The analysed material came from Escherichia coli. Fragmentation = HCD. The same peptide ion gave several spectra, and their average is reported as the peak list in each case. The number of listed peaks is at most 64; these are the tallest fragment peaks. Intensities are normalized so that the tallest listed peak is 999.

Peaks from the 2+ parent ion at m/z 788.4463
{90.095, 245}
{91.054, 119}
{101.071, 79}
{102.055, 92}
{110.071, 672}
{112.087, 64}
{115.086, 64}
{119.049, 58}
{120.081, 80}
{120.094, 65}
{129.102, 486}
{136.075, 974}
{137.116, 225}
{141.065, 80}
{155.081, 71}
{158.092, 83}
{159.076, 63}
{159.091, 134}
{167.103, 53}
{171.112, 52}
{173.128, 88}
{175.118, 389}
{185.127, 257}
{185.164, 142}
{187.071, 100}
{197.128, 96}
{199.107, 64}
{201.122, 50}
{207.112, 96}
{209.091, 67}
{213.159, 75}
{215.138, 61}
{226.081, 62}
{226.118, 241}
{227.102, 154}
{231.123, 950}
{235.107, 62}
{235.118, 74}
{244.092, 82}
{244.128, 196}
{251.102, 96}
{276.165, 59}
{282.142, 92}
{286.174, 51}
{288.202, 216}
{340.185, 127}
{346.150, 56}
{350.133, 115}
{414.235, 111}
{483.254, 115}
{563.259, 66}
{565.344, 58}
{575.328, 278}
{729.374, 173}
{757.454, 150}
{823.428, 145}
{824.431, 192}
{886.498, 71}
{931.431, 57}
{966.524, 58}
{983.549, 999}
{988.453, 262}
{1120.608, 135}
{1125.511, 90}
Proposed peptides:
- VLDKHPELLNEIR	0.99
Modified residues: none | Chemical formula: C70H118N20O21 | Calculated monoisotopic mass: 1574.8780 Da | Intensity explained: 33% | Protein's organism: Escherichia coli | Order taken from the database: V1-L2, D3-K4, L8-E11
Peak annotations:
{90.095, 245} none
{91.054, 119} none
{101.071, 79} none
{102.055, 92} Imm-E
{110.071, 672} Imm-H
{112.087, 64} Imm-R-NH3
{115.086, 64} none
{119.049, 58} none
{120.081, 80} none
{120.094, 65} none
{129.102, 486} none
{136.075, 974} none
{137.116, 225} none
{141.065, 80} none
{155.081, 71} none
{158.092, 83} y1-NH3
{159.076, 63} none
{159.091, 134} none
{167.103, 53} none
{171.112, 52} none
{173.128, 88} none
{175.118, 389} y1
{185.127, 257} none
{185.164, 142} a2
{187.071, 100} none
{197.128, 96} none
{199.107, 64} none
{201.122, 50} none
{207.112, 96} none
{209.091, 67} none
{213.159, 75} b2
{215.138, 61} none
{226.081, 62} none
{226.118, 241} none
{227.102, 154} none
{231.123, 950} none
{235.107, 62} none
{235.118, 74} none
{244.092, 82} none
{244.128, 196} none
{251.102, 96} none
{276.165, 59} none
{282.142, 92} none
{286.174, 51} none
{288.202, 216} y2
{340.185, 127} PEL internal
{346.150, 56} none
{350.133, 115} none
{414.235, 111} none
{483.254, 115} none
{563.259, 66} none
{565.344, 58} none
{575.328, 278} b5-H2O
{729.374, 173} none
{757.454, 150} y6
{823.428, 145} none
{824.431, 192} none
{886.498, 71} y7
{931.431, 57} none
{966.524, 58} y8-NH3
{983.549, 999} y8
{988.453, 262} none
{1120.608, 135} y9
{1125.511, 90} none